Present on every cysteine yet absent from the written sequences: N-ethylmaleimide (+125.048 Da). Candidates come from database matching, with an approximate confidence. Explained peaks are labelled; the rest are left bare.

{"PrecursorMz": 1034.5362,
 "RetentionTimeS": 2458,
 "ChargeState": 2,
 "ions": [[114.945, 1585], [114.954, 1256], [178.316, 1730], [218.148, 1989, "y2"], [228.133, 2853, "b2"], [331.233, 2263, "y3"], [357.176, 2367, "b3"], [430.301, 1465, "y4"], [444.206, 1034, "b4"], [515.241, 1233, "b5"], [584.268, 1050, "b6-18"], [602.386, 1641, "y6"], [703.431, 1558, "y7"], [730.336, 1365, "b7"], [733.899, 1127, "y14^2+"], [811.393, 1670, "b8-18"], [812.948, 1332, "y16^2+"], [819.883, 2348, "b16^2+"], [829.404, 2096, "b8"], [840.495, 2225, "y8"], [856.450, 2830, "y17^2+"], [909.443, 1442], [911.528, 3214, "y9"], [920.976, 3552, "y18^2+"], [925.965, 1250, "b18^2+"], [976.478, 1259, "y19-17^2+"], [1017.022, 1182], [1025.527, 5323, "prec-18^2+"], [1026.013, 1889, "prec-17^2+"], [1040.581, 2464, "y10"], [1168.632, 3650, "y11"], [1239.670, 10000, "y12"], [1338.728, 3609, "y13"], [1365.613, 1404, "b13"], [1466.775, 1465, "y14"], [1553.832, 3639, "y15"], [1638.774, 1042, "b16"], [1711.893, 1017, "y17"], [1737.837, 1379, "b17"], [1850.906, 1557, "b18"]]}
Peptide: VQESASQVAQEAHTTAVIAK
Est. probability: 99%
Alternative assignments: n/a
Chemical formula: C87H146N26O32
Calculated mass: 2067.0596 Da
Explained intensity: 92%
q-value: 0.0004
Measured neutral mass: 2067.058 Da
Order not fixed by the main ion series: V1-Q2, T15-A16, A19-K20

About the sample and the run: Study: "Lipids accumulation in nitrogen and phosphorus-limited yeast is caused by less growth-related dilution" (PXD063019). Species listed for the study: Yarrowia lipolytica and Rhodotorula toruloides. The sample: strain: IFO0880; material: cells; method: label-free data-dependent acquisition, Orbitrap Fusion Lumos. Digestion enzyme: trypsin. Fragmentation was done with HCD.